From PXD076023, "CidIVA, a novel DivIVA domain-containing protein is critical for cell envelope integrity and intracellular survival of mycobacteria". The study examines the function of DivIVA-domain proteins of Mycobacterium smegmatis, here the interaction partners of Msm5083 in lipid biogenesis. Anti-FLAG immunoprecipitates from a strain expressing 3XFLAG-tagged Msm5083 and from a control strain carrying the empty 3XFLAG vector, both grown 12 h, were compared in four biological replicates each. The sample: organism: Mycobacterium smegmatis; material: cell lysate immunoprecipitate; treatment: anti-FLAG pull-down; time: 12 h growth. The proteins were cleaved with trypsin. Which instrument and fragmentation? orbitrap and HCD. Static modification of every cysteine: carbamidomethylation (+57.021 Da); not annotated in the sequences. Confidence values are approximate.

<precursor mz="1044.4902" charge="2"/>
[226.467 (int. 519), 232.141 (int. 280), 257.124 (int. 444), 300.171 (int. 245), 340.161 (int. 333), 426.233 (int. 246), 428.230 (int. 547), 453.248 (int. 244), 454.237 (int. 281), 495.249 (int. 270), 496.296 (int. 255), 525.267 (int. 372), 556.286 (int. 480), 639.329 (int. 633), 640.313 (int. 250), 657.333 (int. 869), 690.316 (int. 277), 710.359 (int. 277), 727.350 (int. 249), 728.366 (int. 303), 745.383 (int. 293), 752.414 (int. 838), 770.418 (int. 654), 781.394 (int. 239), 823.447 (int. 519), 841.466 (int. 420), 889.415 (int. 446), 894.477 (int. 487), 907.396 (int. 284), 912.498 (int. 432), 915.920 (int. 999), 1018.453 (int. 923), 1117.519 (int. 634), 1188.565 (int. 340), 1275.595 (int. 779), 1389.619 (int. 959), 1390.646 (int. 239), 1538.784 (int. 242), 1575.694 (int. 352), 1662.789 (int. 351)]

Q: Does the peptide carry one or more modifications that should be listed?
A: No, none.

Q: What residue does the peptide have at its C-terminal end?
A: Arginine (R)

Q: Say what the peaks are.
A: 232.141 y2; 426.233 b5; 495.249 b6-H2O; 690.316 y6; 889.415 y8; 907.396 y17-NH3^2; 915.920 y17^2; 1018.453 y9; 1117.519 y10; 1188.565 y11; 1275.595 y12; 1389.619 y13; 1575.694 y14

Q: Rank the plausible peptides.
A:
- IGSPASWNSAVEAQQQSDGR - 99%

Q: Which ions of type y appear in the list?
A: y2, y6, y8, y9, y10, y11, y12, y13, y14 and y17.